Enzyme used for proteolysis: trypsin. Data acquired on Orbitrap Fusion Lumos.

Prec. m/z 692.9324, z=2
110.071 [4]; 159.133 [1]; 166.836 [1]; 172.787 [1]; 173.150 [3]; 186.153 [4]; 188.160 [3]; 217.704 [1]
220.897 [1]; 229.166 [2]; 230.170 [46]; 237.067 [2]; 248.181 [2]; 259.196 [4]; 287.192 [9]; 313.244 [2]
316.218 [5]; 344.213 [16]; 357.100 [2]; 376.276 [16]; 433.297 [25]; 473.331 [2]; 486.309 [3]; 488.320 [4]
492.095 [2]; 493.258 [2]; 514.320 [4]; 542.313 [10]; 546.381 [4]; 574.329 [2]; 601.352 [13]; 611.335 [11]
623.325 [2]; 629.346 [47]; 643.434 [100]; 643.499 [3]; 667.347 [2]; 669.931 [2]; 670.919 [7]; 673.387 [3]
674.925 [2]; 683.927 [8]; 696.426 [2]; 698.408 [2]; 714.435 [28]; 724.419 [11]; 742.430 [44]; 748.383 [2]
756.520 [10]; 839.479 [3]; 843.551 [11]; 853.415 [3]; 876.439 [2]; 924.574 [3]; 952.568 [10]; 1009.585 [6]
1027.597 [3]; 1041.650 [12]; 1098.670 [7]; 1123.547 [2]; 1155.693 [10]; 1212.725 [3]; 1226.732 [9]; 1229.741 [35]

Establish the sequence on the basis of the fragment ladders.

At charge 2+, a precursor m/z of 692.9324 gives a neutral mass of 1383.850 Da.

y ladder (C-terminus first), start = water + proton (19.018):
y1 376.276: +357.258 = K(+229.16)
y2 433.297: +57.021 = G
y3 546.381: +113.084 = L/I
y4 643.434: +97.053 = P
y5 756.520: +113.086 = L/I
y6 843.551: +87.031 = S
y8 1041.650: +198.099 = a gap that fits P + T (order open)
y9 1098.670: +57.020 = G
Gap from the last y ion to MH+: 286.19 = G with the terminal +229.16

b series, read from the N-terminus, starting from a proton (1.007):
b1 287.192: +286.185 = G with the terminal +229.16
b2 344.213: +57.021 = G
b4 542.313: +198.100 = a gap that fits P + T (order open)
b5 629.346: +87.033 = S
b6 742.430: +113.084 = L/I
b7 839.479: +97.049 = P
b8 952.568: +113.089 = L/I
b9 1009.585: +57.017 = G
Whole peptide (MH+, less water) minus the last b ion: 357.26 = K(+229.16)

The steps fix (+229.16)-GG(198.100 Da)SLPLGK(+229.16), where a mass stands for residues that they leave open. I and L are not distinguished.

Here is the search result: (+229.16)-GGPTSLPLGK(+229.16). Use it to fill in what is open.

PT accounts for the 198.100 gap (calc. 198.100).
Whole peptide: calculated 1383.849 Da, measured 1383.850.

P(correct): 99%
Matched peaks:
230.17,whole tag
259.20,a1
287.19,b1
316.22,a2
344.21,b2
376.28,y1
433.30,y2
514.32,a4
542.31,b4
546.38,y3
601.35,a5
611.34,b5-H2O
629.35,b5
643.43,y4
683.93,p-H2O++
714.44,a6
724.42,b6-H2O
742.43,b6
756.52,y5
839.48,b7
843.55,y6
924.57,a8
952.57,b8
1009.59,b9
1041.65,y8
1098.67,y9